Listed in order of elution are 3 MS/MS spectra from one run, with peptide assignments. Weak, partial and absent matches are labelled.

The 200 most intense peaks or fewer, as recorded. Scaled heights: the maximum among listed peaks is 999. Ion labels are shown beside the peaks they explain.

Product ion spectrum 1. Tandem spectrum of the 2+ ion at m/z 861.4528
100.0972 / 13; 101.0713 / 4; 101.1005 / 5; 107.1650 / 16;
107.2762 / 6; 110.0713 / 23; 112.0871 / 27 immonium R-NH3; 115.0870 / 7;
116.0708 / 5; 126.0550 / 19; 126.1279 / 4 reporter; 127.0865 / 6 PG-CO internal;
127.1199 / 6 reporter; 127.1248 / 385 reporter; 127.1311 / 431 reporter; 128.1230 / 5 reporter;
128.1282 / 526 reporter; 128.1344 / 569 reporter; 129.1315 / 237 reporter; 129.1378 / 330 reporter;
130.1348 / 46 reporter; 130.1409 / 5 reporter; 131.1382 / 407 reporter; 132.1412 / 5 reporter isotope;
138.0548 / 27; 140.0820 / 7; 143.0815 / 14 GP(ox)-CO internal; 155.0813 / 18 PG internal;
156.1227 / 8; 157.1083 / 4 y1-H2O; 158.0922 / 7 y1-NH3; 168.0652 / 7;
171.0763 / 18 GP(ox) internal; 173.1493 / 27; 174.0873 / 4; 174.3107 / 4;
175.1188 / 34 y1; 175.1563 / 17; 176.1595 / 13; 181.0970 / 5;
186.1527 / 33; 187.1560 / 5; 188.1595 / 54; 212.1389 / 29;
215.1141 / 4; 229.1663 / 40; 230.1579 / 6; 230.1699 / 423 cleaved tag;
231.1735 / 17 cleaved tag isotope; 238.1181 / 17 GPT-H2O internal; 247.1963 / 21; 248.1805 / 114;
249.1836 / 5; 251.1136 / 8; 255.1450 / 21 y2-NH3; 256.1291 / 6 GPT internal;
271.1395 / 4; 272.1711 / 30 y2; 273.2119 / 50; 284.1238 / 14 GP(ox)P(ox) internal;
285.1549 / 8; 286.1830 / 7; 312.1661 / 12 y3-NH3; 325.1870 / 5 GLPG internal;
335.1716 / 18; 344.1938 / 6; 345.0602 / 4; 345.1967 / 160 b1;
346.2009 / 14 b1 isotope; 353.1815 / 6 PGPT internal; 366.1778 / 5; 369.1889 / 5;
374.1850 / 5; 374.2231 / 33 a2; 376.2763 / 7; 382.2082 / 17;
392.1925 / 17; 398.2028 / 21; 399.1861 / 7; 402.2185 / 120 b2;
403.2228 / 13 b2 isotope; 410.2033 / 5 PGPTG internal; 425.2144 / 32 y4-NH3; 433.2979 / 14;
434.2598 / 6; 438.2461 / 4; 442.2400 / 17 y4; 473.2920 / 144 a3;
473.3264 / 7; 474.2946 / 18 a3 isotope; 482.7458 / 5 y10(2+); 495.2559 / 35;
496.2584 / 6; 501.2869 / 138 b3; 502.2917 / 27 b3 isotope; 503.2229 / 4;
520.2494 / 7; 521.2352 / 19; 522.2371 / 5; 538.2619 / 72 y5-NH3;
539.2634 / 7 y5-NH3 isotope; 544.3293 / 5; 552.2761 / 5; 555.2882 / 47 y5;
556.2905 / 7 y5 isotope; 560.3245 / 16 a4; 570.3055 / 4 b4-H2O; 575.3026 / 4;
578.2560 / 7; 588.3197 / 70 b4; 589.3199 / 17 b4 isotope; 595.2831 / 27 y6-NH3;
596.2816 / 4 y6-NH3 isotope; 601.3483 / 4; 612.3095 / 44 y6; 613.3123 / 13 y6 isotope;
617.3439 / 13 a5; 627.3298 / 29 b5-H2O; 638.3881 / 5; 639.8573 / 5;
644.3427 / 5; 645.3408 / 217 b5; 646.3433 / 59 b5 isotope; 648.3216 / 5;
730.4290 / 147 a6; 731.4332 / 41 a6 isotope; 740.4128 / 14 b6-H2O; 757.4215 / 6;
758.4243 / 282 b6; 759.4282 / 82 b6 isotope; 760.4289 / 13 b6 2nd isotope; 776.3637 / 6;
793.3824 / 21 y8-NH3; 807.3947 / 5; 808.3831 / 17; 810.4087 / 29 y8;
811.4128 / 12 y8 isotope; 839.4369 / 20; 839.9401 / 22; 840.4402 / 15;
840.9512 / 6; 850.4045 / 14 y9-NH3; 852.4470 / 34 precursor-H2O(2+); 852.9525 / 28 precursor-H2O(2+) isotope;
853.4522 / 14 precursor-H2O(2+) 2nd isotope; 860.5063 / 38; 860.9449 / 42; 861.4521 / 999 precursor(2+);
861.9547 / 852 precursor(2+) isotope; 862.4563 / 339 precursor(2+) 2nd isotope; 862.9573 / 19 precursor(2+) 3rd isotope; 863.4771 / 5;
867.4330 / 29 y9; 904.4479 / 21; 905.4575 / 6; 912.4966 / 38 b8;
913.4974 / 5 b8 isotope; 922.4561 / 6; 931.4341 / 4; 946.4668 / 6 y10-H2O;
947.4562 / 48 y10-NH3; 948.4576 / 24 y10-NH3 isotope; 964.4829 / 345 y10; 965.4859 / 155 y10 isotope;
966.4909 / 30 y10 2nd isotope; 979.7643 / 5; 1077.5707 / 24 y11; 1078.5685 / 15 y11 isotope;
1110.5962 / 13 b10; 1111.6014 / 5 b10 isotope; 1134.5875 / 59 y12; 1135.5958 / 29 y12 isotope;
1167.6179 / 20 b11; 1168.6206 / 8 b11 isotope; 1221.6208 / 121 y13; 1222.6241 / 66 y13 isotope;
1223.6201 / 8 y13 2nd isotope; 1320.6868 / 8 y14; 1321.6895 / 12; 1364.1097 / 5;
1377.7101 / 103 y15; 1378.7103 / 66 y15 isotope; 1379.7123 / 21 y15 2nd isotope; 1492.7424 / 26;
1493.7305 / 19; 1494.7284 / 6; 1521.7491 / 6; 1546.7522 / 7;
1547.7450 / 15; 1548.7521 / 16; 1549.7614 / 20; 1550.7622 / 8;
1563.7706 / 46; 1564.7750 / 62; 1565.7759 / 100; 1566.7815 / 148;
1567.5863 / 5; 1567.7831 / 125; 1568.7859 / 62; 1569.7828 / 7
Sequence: (tmt)-DGVSGLPGPTGP(ox)P(ox)GPR
Certainty: more likely than not, 75%

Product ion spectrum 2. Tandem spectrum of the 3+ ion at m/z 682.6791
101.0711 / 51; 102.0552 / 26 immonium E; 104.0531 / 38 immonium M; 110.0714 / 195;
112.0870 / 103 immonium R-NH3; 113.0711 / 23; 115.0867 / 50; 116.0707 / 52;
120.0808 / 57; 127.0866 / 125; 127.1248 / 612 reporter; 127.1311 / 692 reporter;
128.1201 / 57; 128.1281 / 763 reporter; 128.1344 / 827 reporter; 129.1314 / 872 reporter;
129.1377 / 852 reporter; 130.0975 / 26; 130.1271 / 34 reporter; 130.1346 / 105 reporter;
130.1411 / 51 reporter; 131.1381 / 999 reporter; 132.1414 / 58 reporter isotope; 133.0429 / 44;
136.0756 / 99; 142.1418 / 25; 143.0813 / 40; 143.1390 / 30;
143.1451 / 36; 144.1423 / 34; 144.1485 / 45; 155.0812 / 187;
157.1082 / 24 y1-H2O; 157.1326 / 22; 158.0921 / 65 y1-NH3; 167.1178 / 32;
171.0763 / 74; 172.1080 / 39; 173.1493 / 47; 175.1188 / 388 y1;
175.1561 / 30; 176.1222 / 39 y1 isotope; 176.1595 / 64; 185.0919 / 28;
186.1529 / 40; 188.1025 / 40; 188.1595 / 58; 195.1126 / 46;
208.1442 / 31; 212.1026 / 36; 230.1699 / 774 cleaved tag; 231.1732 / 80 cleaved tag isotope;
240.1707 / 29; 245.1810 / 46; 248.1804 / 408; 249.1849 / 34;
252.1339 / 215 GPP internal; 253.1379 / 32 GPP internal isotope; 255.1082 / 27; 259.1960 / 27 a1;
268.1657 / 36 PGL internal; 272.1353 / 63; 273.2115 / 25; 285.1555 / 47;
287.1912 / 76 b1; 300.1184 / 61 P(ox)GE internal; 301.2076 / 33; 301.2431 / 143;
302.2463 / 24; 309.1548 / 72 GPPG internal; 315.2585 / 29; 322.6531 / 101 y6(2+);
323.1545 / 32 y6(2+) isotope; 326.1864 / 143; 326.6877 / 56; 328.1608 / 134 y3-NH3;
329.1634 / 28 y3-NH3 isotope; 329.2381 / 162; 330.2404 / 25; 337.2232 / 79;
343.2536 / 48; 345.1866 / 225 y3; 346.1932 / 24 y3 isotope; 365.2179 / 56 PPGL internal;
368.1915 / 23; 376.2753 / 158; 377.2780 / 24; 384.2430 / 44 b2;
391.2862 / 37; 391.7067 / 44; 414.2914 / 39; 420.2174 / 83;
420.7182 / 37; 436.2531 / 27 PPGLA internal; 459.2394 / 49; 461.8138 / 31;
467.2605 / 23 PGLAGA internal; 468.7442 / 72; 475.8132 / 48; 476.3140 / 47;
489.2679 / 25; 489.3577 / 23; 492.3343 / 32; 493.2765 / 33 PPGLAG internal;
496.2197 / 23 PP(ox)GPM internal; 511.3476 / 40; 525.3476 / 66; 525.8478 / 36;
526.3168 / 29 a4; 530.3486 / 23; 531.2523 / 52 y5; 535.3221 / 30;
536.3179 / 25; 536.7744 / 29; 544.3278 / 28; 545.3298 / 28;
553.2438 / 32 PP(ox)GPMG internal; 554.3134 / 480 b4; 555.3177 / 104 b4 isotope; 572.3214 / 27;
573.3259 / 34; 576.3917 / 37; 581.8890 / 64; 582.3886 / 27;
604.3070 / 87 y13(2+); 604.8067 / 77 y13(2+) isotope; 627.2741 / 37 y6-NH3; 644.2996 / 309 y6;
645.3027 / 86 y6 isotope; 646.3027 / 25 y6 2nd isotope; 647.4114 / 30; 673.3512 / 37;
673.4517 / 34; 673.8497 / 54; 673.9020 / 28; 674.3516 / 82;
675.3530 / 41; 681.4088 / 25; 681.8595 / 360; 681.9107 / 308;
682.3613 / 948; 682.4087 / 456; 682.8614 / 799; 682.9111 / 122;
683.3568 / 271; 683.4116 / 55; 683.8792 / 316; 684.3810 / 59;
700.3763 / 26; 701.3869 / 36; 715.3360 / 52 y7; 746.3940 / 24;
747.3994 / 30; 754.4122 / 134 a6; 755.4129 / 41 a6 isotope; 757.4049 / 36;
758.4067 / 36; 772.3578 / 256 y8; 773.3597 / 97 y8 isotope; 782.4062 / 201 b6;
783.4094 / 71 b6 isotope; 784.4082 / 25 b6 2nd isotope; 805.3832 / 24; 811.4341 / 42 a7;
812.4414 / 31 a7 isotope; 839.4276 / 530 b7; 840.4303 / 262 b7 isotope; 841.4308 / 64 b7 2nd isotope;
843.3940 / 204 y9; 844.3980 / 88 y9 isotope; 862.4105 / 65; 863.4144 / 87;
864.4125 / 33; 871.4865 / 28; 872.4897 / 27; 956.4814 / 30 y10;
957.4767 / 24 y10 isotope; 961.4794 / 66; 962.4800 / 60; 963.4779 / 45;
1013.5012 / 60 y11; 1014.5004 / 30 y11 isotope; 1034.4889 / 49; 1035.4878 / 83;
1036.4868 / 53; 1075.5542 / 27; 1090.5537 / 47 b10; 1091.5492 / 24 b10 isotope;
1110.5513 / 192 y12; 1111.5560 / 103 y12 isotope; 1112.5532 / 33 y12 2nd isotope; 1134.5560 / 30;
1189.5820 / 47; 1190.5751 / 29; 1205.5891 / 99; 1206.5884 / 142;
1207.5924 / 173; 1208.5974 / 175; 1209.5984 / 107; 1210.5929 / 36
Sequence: (tmt)-GPP(ox)GPMGPPGLAGAP(ox)GEP(ox)GR
Certainty: more likely than not, 70%

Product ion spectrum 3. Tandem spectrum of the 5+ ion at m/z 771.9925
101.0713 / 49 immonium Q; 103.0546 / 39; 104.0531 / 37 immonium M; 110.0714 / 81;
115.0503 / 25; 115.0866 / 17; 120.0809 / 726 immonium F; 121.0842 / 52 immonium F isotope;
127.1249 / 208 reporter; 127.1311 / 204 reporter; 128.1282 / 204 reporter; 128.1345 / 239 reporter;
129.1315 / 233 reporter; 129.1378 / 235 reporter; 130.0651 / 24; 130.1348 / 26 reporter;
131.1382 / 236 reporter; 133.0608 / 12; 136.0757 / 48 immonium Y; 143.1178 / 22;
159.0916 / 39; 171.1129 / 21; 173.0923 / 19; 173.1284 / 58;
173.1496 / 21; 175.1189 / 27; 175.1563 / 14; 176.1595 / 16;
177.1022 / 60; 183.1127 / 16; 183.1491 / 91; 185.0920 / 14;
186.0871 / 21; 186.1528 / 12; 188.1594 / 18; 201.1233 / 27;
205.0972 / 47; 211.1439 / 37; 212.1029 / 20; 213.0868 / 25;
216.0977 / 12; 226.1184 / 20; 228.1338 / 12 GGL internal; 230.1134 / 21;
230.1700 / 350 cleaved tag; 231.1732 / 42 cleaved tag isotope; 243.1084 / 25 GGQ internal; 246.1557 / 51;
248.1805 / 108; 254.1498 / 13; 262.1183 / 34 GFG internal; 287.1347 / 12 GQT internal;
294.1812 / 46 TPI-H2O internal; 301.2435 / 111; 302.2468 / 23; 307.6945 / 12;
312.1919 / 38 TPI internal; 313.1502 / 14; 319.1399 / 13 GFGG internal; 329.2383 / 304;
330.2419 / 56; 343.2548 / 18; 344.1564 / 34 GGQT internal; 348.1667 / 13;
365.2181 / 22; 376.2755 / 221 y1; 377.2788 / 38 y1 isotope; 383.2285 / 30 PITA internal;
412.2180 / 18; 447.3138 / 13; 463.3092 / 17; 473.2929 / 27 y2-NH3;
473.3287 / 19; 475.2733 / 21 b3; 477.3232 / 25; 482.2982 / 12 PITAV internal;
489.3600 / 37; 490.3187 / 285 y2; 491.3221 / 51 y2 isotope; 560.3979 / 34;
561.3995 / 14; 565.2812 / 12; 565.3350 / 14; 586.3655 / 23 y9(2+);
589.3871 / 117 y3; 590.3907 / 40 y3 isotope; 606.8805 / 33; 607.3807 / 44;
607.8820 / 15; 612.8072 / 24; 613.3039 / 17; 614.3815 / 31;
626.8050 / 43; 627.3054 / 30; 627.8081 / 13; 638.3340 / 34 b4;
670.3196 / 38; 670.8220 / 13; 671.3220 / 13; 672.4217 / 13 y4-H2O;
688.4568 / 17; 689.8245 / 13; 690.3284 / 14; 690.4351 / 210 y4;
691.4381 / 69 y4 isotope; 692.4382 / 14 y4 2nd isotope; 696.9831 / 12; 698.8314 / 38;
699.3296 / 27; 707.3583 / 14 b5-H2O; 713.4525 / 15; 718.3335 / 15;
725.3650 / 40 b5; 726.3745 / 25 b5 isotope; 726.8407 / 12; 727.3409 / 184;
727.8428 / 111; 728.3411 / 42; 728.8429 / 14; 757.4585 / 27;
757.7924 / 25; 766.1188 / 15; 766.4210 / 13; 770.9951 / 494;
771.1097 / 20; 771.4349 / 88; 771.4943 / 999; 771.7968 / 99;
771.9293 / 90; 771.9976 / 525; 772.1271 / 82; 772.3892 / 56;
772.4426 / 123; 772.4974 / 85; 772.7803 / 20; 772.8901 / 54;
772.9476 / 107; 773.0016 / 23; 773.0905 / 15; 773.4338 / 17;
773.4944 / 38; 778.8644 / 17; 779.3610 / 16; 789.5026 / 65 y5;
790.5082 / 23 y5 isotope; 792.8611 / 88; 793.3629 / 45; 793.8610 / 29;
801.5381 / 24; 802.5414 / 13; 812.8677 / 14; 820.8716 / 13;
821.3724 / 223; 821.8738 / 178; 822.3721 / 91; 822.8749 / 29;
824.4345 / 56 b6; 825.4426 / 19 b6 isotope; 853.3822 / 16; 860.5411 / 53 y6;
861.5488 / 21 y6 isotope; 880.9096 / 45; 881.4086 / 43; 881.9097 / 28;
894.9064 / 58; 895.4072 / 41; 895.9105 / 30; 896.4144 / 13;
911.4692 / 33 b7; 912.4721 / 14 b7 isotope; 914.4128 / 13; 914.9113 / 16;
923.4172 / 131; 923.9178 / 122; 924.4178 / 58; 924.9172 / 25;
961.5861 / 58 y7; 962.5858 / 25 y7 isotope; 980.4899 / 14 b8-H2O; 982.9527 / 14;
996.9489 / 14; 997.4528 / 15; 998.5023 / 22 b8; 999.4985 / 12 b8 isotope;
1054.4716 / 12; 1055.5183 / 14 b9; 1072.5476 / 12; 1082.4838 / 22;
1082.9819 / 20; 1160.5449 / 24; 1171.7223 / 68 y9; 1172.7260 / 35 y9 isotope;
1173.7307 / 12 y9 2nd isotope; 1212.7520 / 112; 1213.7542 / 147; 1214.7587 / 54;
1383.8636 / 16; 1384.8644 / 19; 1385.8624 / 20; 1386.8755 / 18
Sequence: (tmt)-SSAYSVSSGM(ox)GGSGGMGFGFGGGLGGQTPITAVTVNK(tmt) selected as M+1
Certainty: about even, 60%
Close rivals: (tmt)-SSAYSVSSGMGGSGGM(ox)GFGFGGGLGGQTPITAVTVNK(tmt) selected as M+1 (less likely, 30%)
Localization is not certain.
Protein match: Keratin 8 (krt8, I3JRI8)
Taxon: Oreochromis niloticus

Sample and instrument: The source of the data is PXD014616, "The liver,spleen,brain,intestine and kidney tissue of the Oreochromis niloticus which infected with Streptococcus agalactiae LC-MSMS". Material from Oreochromis niloticus niloticus was analysed. Recorded for this sample: fraction: 10. For digestion, trypsin was used. Mass spectrometer Q Exactive, fragmentation HCD.